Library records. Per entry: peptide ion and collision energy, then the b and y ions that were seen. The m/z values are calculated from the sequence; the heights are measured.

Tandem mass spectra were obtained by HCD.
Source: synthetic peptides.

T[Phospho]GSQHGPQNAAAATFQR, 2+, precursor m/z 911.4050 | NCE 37
Masse 175.119 Int. 1200 y1
Masse 303.178 Int. 300 y2
Masse 450.246 Int. 400 y3
Masse 551.294 Int. 600 y4
Masse 587.802 Int. 200 y11++
Masse 616.313 Int. 200 y12++
Masse 622.331 Int. 900 y5
Masse 684.842 Int. 2500 y13++
Masse 693.368 Int. 1300 y6
Masse 748.871 Int. 200 y14++
Masse 764.405 Int. 1801 y7
Masse 820.898 Int. 500 y16++
Masse 835.442 Int. 1600 y8
Masse 949.485 Int. 1700 y9
Masse 1077.544 Int. 600 y10
Masse 1174.596 Int. 5898 y11
Masse 1231.618 Int. 10000 y12
Masse 1368.677 Int. 1000 y13

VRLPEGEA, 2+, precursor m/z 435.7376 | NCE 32
Masse 219.098 Int. 100 y2
Masse 233.660 Int. 200 b4++
Masse 256.177 Int. 2600 b2
Masse 298.182 Int. 500 b5++
Masse 326.692 Int. 900 b6++
Masse 369.261 Int. 3401 b3
Masse 466.314 Int. 200 b4
Masse 502.214 Int. 400 y5
Masse 595.356 Int. 6602 b5
Masse 652.378 Int. 10000 b6
Masse 771.400 Int. 400 y7
Masse 781.420 Int. 6401 b7

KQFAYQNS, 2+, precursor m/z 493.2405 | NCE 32
Masse 106.050 Int. 10000 y1
Masse 220.093 Int. 3890 y2
Masse 257.161 Int. 1296 b2
Masse 404.229 Int. 2593 b3
Masse 475.266 Int. 8705 b4
Masse 638.330 Int. 8520 b5
Masse 766.388 Int. 3890 b6
Masse 880.431 Int. 1852 b7